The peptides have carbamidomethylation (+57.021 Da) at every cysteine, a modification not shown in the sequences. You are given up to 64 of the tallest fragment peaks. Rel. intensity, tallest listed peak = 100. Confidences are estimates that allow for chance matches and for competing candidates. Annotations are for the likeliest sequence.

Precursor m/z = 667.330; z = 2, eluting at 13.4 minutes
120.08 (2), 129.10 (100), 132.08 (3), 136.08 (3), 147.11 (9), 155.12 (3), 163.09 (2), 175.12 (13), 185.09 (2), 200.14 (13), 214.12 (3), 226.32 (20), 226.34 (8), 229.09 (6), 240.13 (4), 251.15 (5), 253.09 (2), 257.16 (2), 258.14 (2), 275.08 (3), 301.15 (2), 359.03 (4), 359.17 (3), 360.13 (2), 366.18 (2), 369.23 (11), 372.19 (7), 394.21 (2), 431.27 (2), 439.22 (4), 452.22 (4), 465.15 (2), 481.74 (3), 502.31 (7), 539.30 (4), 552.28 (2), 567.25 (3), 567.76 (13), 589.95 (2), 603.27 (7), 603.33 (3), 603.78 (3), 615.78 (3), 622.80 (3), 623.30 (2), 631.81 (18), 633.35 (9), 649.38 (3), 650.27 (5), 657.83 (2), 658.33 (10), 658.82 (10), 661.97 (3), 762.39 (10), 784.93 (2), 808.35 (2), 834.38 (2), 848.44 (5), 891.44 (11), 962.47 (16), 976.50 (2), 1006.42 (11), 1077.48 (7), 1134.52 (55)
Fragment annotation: 147.11: y1 | 431.27: y3 | 502.31: y4 | 633.35: y5 | 762.39: y6 | 891.44: y7 | 962.47: y8 | 481.74: y8^2 | 1134.52: y10 | 567.76: y10^2 | 631.81: y11^2 | 200.14: b2 | 257.16: b3 | 372.19: b4 | 129.10: y1-H2O | 622.80: y11-H2O^2 | 623.30: y11-NH3^2 | 240.13: b3-NH3 | 658.33: p-H2O^2 | 658.82: p-NH3^2 | 301.15: int(KGD)
First choice: AKGDAEEMAQRK
Match confidence: 0.99
Modifications: none
Explained intensity: 62%
Cleavages seen: 10 of 11
From protein: Erythrocyte membrane protein band 4.1-like 2 (Epb41l2, A0A0G2K162)
Precursor neutral mass: 1332.645 Da
Order not shown by the fragments: Q10-R11

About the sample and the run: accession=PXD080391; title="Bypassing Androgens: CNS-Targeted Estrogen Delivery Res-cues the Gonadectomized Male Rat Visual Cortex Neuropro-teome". The sample is from Rattus norvegicus. The sample: strain: Brown Norway; material: visual cortex. The protease used was trypsin. Acquired on Orbitrap Exploris 480.